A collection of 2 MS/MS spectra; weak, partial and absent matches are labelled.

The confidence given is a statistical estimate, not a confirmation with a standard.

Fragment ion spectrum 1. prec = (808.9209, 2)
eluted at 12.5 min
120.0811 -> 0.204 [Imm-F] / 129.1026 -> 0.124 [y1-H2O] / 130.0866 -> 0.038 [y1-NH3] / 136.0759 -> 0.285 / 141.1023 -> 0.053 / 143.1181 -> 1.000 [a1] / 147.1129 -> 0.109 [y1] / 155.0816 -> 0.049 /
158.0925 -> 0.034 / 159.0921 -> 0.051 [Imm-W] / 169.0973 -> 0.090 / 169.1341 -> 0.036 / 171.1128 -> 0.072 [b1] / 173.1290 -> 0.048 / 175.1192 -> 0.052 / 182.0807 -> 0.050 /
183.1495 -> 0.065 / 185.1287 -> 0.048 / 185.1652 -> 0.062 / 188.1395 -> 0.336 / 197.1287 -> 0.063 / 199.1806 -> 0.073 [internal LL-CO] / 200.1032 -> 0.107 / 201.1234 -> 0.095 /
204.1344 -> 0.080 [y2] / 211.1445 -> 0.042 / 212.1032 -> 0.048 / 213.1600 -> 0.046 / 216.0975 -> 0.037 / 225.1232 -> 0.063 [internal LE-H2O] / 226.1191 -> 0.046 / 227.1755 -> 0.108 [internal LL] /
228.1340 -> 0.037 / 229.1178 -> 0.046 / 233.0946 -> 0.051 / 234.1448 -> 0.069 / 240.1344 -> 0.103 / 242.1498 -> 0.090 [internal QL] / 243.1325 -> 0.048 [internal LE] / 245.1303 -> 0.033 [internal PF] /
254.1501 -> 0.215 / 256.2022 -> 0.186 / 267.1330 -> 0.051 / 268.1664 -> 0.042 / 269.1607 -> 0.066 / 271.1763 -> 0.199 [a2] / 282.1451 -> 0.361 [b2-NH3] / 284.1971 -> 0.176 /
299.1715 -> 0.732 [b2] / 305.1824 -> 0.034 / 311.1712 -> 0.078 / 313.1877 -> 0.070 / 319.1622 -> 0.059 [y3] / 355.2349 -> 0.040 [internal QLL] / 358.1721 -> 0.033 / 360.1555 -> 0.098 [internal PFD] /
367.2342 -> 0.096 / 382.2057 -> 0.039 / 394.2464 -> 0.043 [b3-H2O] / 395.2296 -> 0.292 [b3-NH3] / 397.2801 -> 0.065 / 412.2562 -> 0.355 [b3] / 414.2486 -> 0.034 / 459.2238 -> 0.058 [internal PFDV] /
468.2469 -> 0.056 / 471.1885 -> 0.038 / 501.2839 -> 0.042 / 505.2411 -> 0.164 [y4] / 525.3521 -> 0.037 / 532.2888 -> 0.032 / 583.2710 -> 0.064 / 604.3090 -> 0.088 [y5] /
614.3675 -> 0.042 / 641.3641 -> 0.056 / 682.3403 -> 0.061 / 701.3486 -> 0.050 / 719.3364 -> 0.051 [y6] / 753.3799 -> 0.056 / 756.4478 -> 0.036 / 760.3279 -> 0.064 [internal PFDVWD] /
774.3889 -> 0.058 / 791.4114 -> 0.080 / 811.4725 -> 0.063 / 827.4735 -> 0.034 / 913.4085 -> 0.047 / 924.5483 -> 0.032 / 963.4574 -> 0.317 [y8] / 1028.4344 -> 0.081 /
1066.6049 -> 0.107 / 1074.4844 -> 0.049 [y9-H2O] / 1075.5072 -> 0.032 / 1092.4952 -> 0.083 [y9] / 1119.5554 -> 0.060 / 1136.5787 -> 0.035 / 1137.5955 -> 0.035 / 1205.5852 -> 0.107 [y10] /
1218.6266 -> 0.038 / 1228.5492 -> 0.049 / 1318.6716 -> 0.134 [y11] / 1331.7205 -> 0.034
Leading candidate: [Carbamidomethyl]-LQLLEPFDVWDGK, probability 80%

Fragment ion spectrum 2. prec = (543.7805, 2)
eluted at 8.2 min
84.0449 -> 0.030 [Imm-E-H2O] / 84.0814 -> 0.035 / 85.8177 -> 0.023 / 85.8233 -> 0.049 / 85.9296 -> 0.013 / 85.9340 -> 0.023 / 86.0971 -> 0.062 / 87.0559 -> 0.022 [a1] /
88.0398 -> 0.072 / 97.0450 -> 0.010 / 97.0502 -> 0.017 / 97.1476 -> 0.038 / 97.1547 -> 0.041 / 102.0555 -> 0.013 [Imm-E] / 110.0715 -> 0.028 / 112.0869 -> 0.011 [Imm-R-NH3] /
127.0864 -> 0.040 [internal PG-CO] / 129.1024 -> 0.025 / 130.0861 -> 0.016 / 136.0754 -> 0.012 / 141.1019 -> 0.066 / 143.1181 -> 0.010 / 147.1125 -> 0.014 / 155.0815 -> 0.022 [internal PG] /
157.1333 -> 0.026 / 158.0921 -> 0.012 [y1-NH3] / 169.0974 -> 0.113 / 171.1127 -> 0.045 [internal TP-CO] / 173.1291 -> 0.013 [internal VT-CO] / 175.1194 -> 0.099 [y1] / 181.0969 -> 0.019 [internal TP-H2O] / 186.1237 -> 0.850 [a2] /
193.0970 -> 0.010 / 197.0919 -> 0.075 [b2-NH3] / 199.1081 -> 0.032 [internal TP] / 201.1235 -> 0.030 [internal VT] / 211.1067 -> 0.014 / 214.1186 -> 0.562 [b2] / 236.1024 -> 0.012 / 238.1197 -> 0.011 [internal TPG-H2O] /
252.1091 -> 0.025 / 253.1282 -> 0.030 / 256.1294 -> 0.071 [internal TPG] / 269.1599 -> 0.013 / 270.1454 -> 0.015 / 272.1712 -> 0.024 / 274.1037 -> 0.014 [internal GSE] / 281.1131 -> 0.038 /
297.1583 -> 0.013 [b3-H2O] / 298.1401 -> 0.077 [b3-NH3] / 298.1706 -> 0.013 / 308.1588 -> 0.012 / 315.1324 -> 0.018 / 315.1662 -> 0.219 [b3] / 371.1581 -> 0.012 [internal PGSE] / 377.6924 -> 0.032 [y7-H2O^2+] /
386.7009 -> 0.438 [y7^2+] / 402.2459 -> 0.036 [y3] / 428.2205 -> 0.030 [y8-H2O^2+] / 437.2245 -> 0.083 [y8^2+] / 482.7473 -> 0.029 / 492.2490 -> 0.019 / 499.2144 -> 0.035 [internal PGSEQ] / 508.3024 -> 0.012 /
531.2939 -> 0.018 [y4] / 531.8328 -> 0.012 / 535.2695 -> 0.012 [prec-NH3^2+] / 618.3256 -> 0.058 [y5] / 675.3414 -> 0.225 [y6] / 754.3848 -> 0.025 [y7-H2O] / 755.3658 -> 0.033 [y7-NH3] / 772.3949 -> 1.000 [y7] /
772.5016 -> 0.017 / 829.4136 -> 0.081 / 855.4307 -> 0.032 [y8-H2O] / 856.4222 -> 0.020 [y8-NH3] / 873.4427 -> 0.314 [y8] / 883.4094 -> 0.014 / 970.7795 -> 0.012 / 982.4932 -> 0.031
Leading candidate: NVTPGSEQVR, probability 99%
From protein: Aconitate hydratase, mitochondrial (HERILL_LOCUS3096, A0A7R8UG22); Position in protein: 421-430; Cleavage: one end was not made by the enzyme

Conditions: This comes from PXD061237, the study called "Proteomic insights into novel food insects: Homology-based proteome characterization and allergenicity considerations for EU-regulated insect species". Six edible insect species were profiled by nanoflow LC-MS/MS to build homology-based protein databases and detect allergens. The design compares species rather than treatments. Conditions of this sample: material: dried whole insect powder. Digestion protease: trypsin. Instrument used: Q Exactive HF.